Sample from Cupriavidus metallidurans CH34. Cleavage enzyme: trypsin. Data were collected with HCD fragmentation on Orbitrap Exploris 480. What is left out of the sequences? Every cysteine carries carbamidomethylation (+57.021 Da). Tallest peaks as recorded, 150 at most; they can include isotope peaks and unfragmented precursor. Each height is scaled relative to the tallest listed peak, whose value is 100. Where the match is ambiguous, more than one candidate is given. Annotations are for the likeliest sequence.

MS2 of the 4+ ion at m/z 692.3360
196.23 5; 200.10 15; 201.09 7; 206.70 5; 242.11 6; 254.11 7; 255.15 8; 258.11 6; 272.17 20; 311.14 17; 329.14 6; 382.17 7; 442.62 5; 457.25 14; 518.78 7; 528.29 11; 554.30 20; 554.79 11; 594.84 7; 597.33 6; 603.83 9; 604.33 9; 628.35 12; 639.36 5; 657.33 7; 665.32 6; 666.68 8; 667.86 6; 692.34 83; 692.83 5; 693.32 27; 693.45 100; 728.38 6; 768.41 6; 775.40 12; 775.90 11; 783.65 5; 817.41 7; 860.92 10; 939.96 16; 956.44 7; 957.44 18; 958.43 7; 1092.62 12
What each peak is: 272.17 y2 +PR; 457.25 y4 +GQ; 528.29 y5 +A; 956.44 y10; 518.78 b10++; 554.30 b11++ +A; 603.83 b12++ +V; 667.86 b14++ +AG; 255.15 y2-NH3; 200.10 internal AGA; 258.11 internal AAD; 329.14 internal AGAE; 604.33 b12++ isotope
Proposed sequence: RKPAPAADTQAVAGAEEM[+15.9949]GGDAQAGQPR
Assignment confidence: fairly high
Monoisotopic mass: 2765.3151 Da
Precursor error: -0.1 ppm
Share of listed intensity explained: 24%
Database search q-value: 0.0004
Source protein: Pseudouridine synthase (Rmet_2034, Q1LLR3)
Position in protein: 88-115
Taxon: Cupriavidus metallidurans